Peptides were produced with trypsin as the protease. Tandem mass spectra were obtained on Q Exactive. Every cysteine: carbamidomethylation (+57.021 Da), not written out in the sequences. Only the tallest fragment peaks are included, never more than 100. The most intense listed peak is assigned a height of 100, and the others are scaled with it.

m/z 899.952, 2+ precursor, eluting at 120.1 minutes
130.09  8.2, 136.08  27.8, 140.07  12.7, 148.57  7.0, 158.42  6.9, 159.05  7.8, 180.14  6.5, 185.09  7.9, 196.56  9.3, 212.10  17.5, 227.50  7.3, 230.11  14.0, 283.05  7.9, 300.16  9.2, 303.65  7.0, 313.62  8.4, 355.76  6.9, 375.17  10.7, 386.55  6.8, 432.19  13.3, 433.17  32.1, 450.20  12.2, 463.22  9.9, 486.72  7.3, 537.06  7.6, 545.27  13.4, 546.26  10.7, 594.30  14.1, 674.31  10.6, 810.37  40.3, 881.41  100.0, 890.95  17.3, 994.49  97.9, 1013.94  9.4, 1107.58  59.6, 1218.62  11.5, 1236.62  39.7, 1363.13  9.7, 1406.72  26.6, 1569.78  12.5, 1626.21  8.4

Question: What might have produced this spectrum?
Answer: QTYGLELIASENFASR 99%

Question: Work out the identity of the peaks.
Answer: 136.08 -> imm(Y), 212.10 -> b2-H2O, 230.11 -> b2, 300.16 -> int GLE, 375.17 -> b3-H2O, 432.19 -> b4-H2O, 433.17 -> b4-NH3, 450.20 -> b4, 463.22 -> int YGLE, 545.27 -> b5-H2O, 546.26 -> b5-NH3, 594.30 -> y5, 674.31 -> b6-H2O, 810.37 -> y7, 881.41 -> y8, 890.95 -> prec-H2O^2+, 994.49 -> y9, 1107.58 -> y10, 1218.62 -> y11-H2O, 1236.62 -> y11, 1406.72 -> y13, 1569.78 -> y14

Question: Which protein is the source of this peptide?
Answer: Serine hydroxymethyltransferase (SHMT1, A0A671WIA5), residues 46 to 61.